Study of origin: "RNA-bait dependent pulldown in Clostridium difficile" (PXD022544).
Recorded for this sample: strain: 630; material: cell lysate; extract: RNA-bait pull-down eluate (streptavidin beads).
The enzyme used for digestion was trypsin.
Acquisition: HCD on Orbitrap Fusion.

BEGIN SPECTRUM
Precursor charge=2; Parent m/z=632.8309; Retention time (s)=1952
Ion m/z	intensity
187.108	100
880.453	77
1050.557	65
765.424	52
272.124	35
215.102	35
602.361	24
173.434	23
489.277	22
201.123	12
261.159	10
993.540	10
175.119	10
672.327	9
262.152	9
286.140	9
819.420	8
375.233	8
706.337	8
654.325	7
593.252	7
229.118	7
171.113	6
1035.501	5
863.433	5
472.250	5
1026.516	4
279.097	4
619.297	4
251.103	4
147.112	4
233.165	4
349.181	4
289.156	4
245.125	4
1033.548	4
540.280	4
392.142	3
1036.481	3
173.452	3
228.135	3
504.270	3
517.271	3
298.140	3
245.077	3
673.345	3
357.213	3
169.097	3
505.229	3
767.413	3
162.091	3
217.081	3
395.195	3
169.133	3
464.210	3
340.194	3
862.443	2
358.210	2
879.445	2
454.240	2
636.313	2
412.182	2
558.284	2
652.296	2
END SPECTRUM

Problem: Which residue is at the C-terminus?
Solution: Arginine, written R.

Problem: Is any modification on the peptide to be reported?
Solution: None to report.

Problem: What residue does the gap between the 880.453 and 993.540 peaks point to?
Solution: Gap: 113.087 | Match: leucine or isoleucine (L/I) | Residue mass: 113.084

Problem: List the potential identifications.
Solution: DVGLDYLNLSR (high, 99%)

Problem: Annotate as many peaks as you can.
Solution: {"int GL": 171.113, "y1": 175.119, "a2": 187.108, "int LS": 201.123, "b2": 215.102, "int LN": 228.135, "int LD": 229.118, "y2-17": 245.125, "int DY-28": 251.103, "y2": 262.152, "b3": 272.124, "int DY": 279.097, "int GLD": 286.140, "y3-17": 358.210, "y3": 375.233, "y4-17": 472.250, "y4": 489.277, "y9-17(2+)": 517.271, "y5": 602.361, "y6": 765.424, "y7-18": 862.443, "y7-17": 863.433, "y7": 880.453, "y8": 993.540, "y9": 1050.557}